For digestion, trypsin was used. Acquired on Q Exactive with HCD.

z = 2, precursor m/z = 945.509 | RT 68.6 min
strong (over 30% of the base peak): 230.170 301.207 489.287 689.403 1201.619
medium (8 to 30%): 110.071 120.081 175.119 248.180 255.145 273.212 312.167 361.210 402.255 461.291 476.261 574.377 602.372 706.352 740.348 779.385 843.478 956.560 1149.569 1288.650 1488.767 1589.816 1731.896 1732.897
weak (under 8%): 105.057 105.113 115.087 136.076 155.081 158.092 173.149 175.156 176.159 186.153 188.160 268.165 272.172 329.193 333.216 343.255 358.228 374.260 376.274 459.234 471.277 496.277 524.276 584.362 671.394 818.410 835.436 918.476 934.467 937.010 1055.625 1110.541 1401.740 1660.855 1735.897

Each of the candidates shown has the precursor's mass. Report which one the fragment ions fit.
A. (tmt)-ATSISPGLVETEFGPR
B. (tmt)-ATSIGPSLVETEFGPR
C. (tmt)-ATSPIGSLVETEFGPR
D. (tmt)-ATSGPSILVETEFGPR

Option: A; peptide: (tmt)-ATSISPGLVETEFGPR.

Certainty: 0.99
Explained peaks: imm F 120.081 | int(PG) 155.081 | y1-NH3 158.092 | y1 175.119 | whole tag 230.170 | y2-NH3 255.145 | int(PGL) 268.165 | y2 272.172 | a1 273.212 | b1 301.207 | y3-NH3 312.167 | y3 329.193 | a2 374.260 | b2 402.255 | y4-NH3 459.234 | a3 461.291 | b3-H2O 471.277 | y4 476.261 | b3 489.287 | int(PGLVE) 496.277 | y9 2+ 524.276 | a4 574.377 | b4-H2O 584.362 | b4 602.372 | b5-H2O 671.394 | b5 689.403 | y6 706.352 | b7 843.478 | y8 934.467 | b8 956.560 | b9 1055.625 | y11 1201.619 | y12 1288.650 | y13 1401.740 | y14 1488.767 | y15 1589.816